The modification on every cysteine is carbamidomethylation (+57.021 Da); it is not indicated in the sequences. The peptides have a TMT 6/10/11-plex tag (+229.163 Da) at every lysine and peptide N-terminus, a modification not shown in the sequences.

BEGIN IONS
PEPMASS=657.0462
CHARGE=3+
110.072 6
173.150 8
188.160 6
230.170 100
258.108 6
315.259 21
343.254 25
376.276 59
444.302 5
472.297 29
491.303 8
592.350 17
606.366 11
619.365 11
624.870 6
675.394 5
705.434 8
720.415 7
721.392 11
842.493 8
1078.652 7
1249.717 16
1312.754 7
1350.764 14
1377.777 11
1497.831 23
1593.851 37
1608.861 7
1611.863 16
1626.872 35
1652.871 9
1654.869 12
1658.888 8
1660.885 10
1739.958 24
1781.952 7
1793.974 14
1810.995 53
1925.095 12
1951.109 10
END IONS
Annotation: 230.170 tag ion; 315.259 a1; 343.254 b1; 376.276 y1; 444.302 a2; 472.297 b2; 491.303 y2; 592.350 y3; 619.365 b3; 624.870 b7(2+); 720.415 b4; 721.392 y4; 1078.652 y5; 1249.717 y7; 1350.764 y8; 1377.777 b8; 1497.831 y9; 1593.851 b10; 1608.861 y10-18; 1626.872 y10
Candidates:
- IEFTGNKETDK	firm, 99%
Elemental formula: C79[13C]12H148N17[15N]3O27
Monoisotopic mass: 1968.1136 Da
Intensity explained: 65%
Cleavages seen: 9 of 10
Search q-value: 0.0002
From protein: Large ribosomal subunit protein uL13 (rplM, Q99S51)
Position in protein: 63-73
Species: Staphylococcus aureus
Stretches of unproven order: G5-N6

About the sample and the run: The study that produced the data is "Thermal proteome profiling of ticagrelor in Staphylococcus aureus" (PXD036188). Sample from Staphylococcus aureus. Sample details: tmt mix: ticagrelor doses and temperatures (2D thermal proteome profiling). The digestion used trypsin. For these measurements the instrument was Q Exactive.